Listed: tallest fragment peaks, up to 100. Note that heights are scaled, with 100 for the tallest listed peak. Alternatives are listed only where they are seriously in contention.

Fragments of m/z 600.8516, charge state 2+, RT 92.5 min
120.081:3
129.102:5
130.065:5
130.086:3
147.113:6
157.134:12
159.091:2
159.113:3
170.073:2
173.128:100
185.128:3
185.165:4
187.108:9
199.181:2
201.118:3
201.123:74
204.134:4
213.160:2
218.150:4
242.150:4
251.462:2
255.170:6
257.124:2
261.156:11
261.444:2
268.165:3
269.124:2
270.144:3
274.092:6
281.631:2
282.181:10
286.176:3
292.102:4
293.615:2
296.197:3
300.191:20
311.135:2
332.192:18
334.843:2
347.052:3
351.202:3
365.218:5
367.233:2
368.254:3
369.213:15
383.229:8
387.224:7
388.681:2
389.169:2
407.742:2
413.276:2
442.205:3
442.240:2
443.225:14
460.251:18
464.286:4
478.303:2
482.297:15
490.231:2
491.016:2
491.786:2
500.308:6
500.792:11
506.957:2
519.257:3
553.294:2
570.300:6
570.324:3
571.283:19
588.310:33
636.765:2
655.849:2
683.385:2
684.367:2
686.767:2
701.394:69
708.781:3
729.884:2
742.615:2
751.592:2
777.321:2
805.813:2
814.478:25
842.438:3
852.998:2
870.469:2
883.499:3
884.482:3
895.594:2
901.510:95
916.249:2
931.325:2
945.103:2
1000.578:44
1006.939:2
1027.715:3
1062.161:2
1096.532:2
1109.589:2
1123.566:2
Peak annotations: 147.113 is y1 | 204.134 is y2 | 261.156 is y3 | 332.192 is y4 | 460.251 is y5 | 588.310 is y6 | 701.394 is y7 | 351.202 is y7^2 | 814.478 is y8 | 407.742 is y8^2 | 901.510 is y9 | 1000.578 is y10 | 500.792 is y10^2 | 201.123 is b2 | 300.191 is b3 | 387.224 is b4 | 500.308 is b5 | 129.102 is y1-H2O | 130.086 is y1-NH3 | 187.108 is y2-NH3 | 443.225 is y5-NH3 | 571.283 is y6-NH3 | 684.367 is y7-NH3 | 883.499 is y9-H2O | 884.482 is y9-NH3 | 491.786 is y10-H2O^2 | 282.181 is b3-H2O | 369.213 is b4-H2O | 482.297 is b5-H2O | 173.128 is a2 | 185.165 is internal LV-CO | 213.160 is internal LV | 242.150 is internal IQ | 257.124 is internal QQ | 413.276 is internal LVSL
Proposed peptides:
1) SLVSLIQQAGGK (prob. 99%)
Elemental formula: C52H93N15O17 | Monoisotopic mass: 1199.6874 Da | Share of listed intensity explained: 77% | Backbone bonds with an ion: 10 of 11 | Protein: acetylglutamate kinase (CHLRE_01g015000v5, A8HPI1) | Position in protein: 163-174 | Species: Chlamydomonas reinhardtii | Order not shown by the fragments: S1-L2

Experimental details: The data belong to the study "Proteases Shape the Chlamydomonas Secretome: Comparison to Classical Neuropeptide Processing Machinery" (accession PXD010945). The sample was sourced from Chlamydomonas reinhardtii. The sample: material: soluble secretome of mating gametes; extract: SDS-PAGE gel slice, tryptic digest. Peptides were generated by digestion with trypsin. Data were collected on Orbitrap Fusion.